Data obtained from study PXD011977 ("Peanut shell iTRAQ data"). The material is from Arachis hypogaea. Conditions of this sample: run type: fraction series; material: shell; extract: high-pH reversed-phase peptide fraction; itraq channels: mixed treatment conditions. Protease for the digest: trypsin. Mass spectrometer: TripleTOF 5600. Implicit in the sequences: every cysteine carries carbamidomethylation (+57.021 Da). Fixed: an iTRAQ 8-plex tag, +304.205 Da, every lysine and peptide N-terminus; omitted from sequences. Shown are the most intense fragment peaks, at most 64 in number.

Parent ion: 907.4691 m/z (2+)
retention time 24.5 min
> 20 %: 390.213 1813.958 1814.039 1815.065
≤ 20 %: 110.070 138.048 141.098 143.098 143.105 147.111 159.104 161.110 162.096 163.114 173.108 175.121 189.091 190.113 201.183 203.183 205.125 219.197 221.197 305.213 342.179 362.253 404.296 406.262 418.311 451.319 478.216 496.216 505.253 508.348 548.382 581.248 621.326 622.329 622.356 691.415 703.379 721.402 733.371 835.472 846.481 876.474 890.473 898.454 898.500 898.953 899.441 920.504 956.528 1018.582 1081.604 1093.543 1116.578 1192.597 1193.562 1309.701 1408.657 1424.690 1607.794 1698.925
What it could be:
1. TTDVNFVLDDGTGR [0.99]
Chemical formula: C70[13C]7H124N21[15N]O28
Theoretical neutral mass: 1812.9161 Da
Precursor mass error: +4.2 ppm
Intensity explained: 17%
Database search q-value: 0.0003
Protein match: Replication protein A C-terminal domain-containing protein (Ahy_B06g085469, A0A444YUM3)
Residues: 86-99
Taxon: Arachis hypogaea
Peaks accounted for: {"175.121": "y1", "305.213": "intact tag", "390.213": "y4", "406.262": "b1", "622.329": "b3", "721.402": "b4", "898.454": "prec-H2O 2+", "898.953": "prec-NH3 2+", "1081.604": "b7", "1093.543": "y10", "1192.597": "y11", "1309.701": "b9", "1408.657": "y13"}